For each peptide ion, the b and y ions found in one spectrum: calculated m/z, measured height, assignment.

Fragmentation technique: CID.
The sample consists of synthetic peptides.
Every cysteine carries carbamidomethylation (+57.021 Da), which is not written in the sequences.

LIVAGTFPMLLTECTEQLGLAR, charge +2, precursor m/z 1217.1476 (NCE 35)
359.240: I = 54 [y3]
416.262: I = 243 [y4]
454.302: I = 27 [b5]
529.346: I = 189 [y5]
555.350: I = 81 [b6]
639.311: I = 54 [y11^2]
657.404: I = 243 [y6]
702.419: I = 243 [b7]
786.447: I = 135 [y7]
799.471: I = 54 [b8]
866.442: I = 108 [y15^2]
887.495: I = 162 [y8]
930.512: I = 108 [b9]
939.976: I = 81 [y16^2]
990.500: I = 54 [y17^2]
1043.596: I = 135 [b10]
1047.525: I = 432 [y9]
1104.064: I = 270 [y20^2]
1156.680: I = 243 [b11]
1160.606: I = 108 [y21^2]
1176.568: I = 378 [y10]
1277.615: I = 783 [y11]
1386.770: I = 54 [b13]
1390.699: I = 459 [y12]
1503.784: I = 216 [y13]
1546.801: I = 54 [b14]
1634.824: I = 81 [y14]
1731.877: I = 999 [y15]
1878.945: I = 135 [y16]
1979.993: I = 27 [y17]

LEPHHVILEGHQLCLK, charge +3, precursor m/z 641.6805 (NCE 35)
243.134: I = 35 [b2]
399.718: I = 18 [y6^2]
413.732: I = 18 [b7^2]
428.229: I = 53 [y7^2]
492.750: I = 18 [y8^2]
533.312: I = 35 [y4]
534.795: I = 53 [b9^2]
549.292: I = 53 [y9^2]
563.306: I = 18 [b10^2]
605.834: I = 53 [y10^2]
655.368: I = 53 [y11^2]
661.370: I = 35 [y5]
695.865: I = 35 [b12^2]
723.898: I = 333 [y12^2]
792.427: I = 70 [y13^2]
826.457: I = 35 [b7]
832.422: I = 53 [b14^2]
840.954: I = 999 [y14^2]
855.451: I = 35 [y7]
888.964: I = 53 [b15^2]
984.493: I = 18 [y8]
1068.584: I = 18 [b9]
1097.577: I = 18 [y9]

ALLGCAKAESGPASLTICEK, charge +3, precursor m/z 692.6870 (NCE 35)
276.155: I = 50 [y2]
298.213: I = 110 [b3]
355.234: I = 50 [b4]
382.205: I = 20 [y6^2]
425.721: I = 30 [y7^2]
436.186: I = 390 [y3]
457.742: I = 60 [b9^2]
501.258: I = 270 [b10^2]
509.766: I = 509 [y9^2]
515.265: I = 90 [b5]
529.769: I = 240 [b11^2]
538.276: I = 260 [y10^2]
549.270: I = 420 [y4]
578.295: I = 110 [b12^2]
581.792: I = 150 [y11^2]
586.302: I = 90 [b6]
613.814: I = 440 [b13^2]
646.314: I = 50 [y12^2]
650.318: I = 999 [y5]
657.330: I = 480 [b14^2]
681.832: I = 90 [y13^2]
714.397: I = 360 [b7]
745.880: I = 90 [y14^2]
763.402: I = 430 [y6]
764.395: I = 480 [b16^2]
781.398: I = 90 [y15^2]
785.434: I = 60 [b8]
820.937: I = 100 [b17^2]
850.434: I = 460 [y7]
861.413: I = 180 [y16^2]
889.924: I = 669 [y17^2]
900.953: I = 160 [b18^2]
914.476: I = 210 [b9]
921.471: I = 60 [y8]
946.466: I = 739 [y18^2]
965.474: I = 160 [b19^2]
1001.508: I = 200 [b10]
1003.008: I = 90 [y19^2]
1018.524: I = 270 [y9]
1058.530: I = 390 [b11]
1075.545: I = 60 [y10]
1162.577: I = 50 [y11]
1226.620: I = 30 [b13]

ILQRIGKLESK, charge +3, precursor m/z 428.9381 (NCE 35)
147.113: I = 10 [y1]
227.175: I = 60 [b2]
234.145: I = 150 [y2]
341.224: I = 10 [b6^2]
405.271: I = 20 [b7^2]
461.813: I = 30 [b8^2]
465.790: I = 70 [y8^2]
476.271: I = 30 [y4]
511.335: I = 30 [b4]
526.335: I = 220 [b9^2]
529.819: I = 999 [y9^2]
569.851: I = 30 [b10^2]
586.362: I = 380 [y10^2]
624.419: I = 20 [b5]
661.388: I = 20 [y6]
681.441: I = 20 [b6]
809.536: I = 10 [b7]

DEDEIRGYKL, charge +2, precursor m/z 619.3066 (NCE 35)
245.077: I = 240 [b2]
260.197: I = 140 [y2]
360.104: I = 170 [b3]
375.237: I = 40 [y6^2]
423.260: I = 30 [y3]
439.758: I = 230 [y7^2]
480.282: I = 90 [y4]
489.146: I = 190 [b4]
497.272: I = 420 [y8^2]
553.759: I = 140 [b9^2]
561.793: I = 619 [y9^2]
602.230: I = 60 [b5]
636.383: I = 230 [y5]
749.467: I = 270 [y6]
758.332: I = 210 [b6]
815.353: I = 90 [b7]
878.509: I = 150 [y7]
978.416: I = 999 [b8]
993.536: I = 200 [y8]
1106.511: I = 100 [b9]

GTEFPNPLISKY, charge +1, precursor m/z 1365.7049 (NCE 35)
510.292: I = 31 [y4]
532.240: I = 20 [b5]
623.376: I = 51 [y5]
646.283: I = 61 [b6]
720.429: I = 795 [y6]
743.336: I = 82 [b7]
834.472: I = 41 [y7]
856.420: I = 184 [b8]
931.525: I = 846 [y8]
969.504: I = 999 [b9]
1056.536: I = 306 [b10]
1078.593: I = 622 [y9]
1184.631: I = 184 [b11]
1207.636: I = 71 [y10]
1308.683: I = 71 [y11]